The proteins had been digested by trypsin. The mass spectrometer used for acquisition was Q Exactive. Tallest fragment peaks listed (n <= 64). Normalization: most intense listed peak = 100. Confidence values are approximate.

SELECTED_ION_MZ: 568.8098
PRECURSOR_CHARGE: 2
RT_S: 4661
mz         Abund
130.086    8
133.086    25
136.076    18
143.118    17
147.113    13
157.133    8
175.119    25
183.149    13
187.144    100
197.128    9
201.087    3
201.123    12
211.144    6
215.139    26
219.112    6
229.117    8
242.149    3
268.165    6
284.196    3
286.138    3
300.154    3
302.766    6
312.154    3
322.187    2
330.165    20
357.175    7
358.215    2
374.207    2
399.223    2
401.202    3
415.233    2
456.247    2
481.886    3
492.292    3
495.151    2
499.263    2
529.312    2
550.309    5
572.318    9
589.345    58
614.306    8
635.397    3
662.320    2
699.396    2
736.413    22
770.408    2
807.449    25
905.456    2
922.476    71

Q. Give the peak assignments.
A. y1 = 175.119; y2 = 322.187; y4 = 492.292; y5 = 589.345; y6 = 736.413; y7 = 807.449; y8 = 922.476; b2 = 215.139; b3 = 330.165; b4 = 401.202; y5-NH3 = 572.318; y8-NH3 = 905.456; b2-H2O = 197.128; b3-H2O = 312.154; a2 = 187.144; int PL-CO = 183.149; int LN(+0.98)-CO = 201.123; int PL = 211.144; int AF = 219.112; int LN(+0.98) = 229.117; int PLG = 268.165; int LN(+0.98)A = 300.154; int FPL = 358.215; int FPLG = 415.233

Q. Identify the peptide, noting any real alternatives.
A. TLN(+0.98)AFPLGFR [99%]

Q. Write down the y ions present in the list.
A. y1, y2, y4, y5, y6, y7 and y8.